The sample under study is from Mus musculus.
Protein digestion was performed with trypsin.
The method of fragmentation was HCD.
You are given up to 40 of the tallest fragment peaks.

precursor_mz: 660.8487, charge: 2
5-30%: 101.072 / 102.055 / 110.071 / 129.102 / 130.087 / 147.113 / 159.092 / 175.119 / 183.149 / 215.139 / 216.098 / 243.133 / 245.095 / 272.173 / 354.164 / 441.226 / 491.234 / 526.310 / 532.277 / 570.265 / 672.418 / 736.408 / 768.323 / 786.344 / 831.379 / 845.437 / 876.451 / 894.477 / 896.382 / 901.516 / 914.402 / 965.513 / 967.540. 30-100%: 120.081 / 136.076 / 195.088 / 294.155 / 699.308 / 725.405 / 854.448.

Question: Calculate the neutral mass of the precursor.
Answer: The calculation (m/z − 1.00728) × 2 returns 1319.683 Da.

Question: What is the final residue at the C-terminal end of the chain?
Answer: R = arginine.

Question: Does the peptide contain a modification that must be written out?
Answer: Yes, it carries cyclisation to pyroglutamate on the N-terminus.

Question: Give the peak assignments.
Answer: 175.119 is y(1) +R | 526.310 is y(4) +THI | 725.405 is y(6) +AQ | 854.448 is y(7) +E | 967.540 is y(8) +L | 354.164 is b(3) +(-17.03)-QEL | 101.072 is immonium Q | 102.055 is immonium E | 110.071 is immonium H

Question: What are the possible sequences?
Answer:
* (-17.03)-QELLEAQTHIR - 0.99
Likely also present: GHVFEESQVAGTPM(+15.99)FVVK, charge 3, m/z 659.99; its peaks: 147.113 is y(1) | 195.088 is b(2) | 294.155 is b(3) | 441.226 is b(4) | 570.265 is b(5) | 699.308 is b(6) | 736.408 is y(6) | 786.344 is b(7) | 894.477 is y(8) | 914.402 is b(8) | 965.513 is y(9)